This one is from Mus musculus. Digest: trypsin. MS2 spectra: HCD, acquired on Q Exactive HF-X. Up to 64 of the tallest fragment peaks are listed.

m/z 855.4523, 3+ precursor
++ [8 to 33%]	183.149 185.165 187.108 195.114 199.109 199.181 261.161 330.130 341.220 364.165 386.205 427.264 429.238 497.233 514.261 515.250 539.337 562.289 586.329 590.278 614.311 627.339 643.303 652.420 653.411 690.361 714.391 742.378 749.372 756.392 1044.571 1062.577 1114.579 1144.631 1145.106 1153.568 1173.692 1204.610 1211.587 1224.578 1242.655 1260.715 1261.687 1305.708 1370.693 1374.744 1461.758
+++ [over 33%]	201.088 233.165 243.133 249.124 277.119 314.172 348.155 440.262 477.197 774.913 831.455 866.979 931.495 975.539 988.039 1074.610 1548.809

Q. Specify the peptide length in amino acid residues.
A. Its length is 25 residues.

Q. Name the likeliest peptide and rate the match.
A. FEAEILEAISSNSVVIIRGATGCGK - 0.99

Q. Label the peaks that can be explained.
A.
- 364.17: y4
- 749.37: y8
- 975.54: y10
- 1074.61: y11
- 1173.69: y12
- 1260.72: y13
- 1374.74: y14
- 1548.81: y16
- 774.91: y16 2+
- 831.46: y17 2+
- 866.98: y18 2+
- 931.50: y19 2+
- 988.04: y20 2+
- 1044.57: y21 2+
- 1144.63: y23 2+
- 277.12: b2
- 348.16: b3
- 477.20: b4
- 590.28: b5
- 187.11: y2-NH3
- 249.12: a2
- 562.29: a5
- 201.09: internal EA
- 243.13: internal EI
- 314.17: internal AEI
- 330.13: internal EAE